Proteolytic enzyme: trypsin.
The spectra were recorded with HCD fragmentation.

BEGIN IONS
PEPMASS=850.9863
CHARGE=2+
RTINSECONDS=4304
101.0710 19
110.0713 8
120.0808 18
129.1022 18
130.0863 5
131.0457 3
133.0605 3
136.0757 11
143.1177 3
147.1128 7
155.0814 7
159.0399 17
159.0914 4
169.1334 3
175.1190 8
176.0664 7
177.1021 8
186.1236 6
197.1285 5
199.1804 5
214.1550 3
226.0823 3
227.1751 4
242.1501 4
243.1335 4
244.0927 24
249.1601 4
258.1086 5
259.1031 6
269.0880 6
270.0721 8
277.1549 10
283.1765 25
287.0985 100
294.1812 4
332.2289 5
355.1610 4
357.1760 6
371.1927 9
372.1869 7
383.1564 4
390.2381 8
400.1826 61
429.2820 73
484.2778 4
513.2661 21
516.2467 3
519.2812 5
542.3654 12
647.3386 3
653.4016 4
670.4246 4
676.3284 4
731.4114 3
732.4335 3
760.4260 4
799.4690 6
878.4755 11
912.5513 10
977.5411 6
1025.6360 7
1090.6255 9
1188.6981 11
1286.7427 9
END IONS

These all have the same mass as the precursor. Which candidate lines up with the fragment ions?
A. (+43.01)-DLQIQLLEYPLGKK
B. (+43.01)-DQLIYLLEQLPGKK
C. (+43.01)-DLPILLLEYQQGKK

Candidate B.

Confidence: 99%
Peak labels:
147.11	y(1)+
332.23	y(3)+
429.28	y(4)+
542.37	y(5)+
670.42	y(6)+
799.47	y(7)+
912.55	y(8)+
1025.64	y(9)+
1188.70	y(10)+
159.04	b(1)+
287.10	b(2)+
400.18	b(3)+
513.27	b(4)+
676.33	b(5)+
129.10	y(1)-H2O+
130.09	y(1)-NH3+
653.40	y(6)-NH3+
269.09	b(2)-H2O+
270.07	b(2)-NH3+
383.16	b(3)-NH3+
131.05	a(1)+
259.10	a(2)+
372.19	a(3)+
155.08	int. PG
186.12	int. GK
199.18	int. LI-CO
214.16	int. QL-CO
227.18	int. LI
242.15	int. QL
243.13	int. LE
249.16	int. IY-CO
258.11	int. EQ
277.15	int. IY
283.18	int. PGK
371.19	int. LEQ
390.24	int. LIY
484.28	int. LLEQ
519.28	int. YLLE
101.07	imm Q
136.08	imm Y